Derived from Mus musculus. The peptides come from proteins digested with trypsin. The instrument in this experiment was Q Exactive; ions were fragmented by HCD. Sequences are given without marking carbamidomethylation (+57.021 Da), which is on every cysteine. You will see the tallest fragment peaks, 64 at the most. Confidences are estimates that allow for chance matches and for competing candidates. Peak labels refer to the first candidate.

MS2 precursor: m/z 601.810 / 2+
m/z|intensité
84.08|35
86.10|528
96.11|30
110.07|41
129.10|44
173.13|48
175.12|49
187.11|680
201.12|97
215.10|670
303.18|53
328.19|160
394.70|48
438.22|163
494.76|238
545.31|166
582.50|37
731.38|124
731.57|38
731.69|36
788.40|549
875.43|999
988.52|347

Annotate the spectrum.
y1 175.12, y2 303.18, y3 545.31, y5 731.38, y6 788.40, y6(2+) 394.70, y7 875.43, y7(2+) 438.22, y8 988.52, y8(2+) 494.76, b2 215.10, b3 328.19, a2 187.11, int(LS-CO) 173.13, int(LS) 201.12, imm(L/I) 86.10

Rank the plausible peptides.
DVLSGGEK[+114.0429]QR
Probability: 0.99